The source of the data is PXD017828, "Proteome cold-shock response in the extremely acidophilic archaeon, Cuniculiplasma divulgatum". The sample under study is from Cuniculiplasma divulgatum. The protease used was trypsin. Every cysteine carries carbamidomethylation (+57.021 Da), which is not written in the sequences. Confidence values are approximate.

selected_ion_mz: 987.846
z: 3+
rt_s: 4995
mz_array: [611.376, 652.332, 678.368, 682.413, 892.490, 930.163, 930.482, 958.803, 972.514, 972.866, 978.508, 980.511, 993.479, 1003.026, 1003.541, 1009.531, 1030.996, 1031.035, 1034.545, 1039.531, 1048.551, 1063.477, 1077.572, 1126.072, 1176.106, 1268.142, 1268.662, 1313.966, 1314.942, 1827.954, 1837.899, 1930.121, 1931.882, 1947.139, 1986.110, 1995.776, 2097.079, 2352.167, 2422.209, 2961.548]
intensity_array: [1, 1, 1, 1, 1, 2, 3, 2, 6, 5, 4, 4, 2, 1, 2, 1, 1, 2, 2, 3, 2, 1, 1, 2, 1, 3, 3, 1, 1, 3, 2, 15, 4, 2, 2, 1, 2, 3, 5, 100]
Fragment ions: 2961.548 precursor; 2422.209 y21; 1039.531 b19-18^2+; 1268.142 y22^2+; 1048.551 b19^2+; 1837.899 b17-17; 652.332 y5; 611.376 b6; 1176.106 y20^2+
Best hit: IAEILATADDEIQKVDEQITLTEQFK (tentative, 60%) / something unlisted (tentative, 40%)
Observed mass: 2960.516 Da